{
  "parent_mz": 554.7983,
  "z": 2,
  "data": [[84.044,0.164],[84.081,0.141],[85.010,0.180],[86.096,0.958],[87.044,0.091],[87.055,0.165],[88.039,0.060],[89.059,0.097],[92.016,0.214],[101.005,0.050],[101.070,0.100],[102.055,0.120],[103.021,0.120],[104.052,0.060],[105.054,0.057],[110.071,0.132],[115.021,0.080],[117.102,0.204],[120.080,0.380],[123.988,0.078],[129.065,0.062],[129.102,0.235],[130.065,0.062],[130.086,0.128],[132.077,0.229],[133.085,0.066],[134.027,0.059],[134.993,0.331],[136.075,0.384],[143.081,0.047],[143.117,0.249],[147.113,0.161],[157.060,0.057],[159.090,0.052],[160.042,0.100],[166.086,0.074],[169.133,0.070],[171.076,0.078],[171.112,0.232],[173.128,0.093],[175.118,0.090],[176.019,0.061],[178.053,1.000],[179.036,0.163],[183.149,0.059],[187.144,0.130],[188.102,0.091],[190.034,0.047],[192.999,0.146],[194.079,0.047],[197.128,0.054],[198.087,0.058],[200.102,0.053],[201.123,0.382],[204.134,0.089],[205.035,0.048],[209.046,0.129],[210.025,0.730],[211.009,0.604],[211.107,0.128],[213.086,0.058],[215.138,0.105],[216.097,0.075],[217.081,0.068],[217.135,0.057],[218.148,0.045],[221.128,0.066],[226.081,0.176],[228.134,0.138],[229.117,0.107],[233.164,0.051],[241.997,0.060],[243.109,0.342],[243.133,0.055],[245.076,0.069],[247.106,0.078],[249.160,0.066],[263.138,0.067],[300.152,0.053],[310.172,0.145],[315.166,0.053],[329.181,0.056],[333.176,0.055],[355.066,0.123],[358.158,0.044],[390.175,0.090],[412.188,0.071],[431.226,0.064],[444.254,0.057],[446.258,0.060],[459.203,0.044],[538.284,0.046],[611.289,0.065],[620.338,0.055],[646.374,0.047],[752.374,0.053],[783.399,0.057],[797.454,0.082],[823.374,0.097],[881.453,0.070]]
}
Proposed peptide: VQTIEDLYK (confidence 0.95)
Modifications: none | Formula: C50H81N11O17 | Precursor mass error: +0.8 ppm | Intensity explained: 22% | Bond coverage: 5 of 8 | Taxon: Mus musculus | Measured neutral mass: 1107.582 Da | Residues whose order the peaks leave open: V1-Q2, I4-E5, D6-L7
Peak assignments: 86.096 [imm. L/I], 136.075 [imm. Y], 129.102 [y1-H2O], 84.044 [imm. E-H2O], 147.113 [y1], 310.172 [y2], 84.081 [imm. K-NH3], 228.134 [b2], 130.086 [y1-NH3], 211.107 [b2-NH3], 102.055 [imm. E], 101.070 [imm. Q], 881.453 [y7], 88.039 [imm. D], 329.181 [b3], 538.284 [y4]

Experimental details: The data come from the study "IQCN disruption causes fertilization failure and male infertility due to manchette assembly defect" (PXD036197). Organism(s): Mus musculus. Sample details: strain: C57BL/6J; material: testis; time: 8 weeks of age; extract: calmodulin immunoprecipitation eluate. The proteins were cleaved with trypsin. Acquisition was done on Q Exactive HF. The peak lists were processed by MaxQuant, which moves fragments of known charge to their 1+ m/z.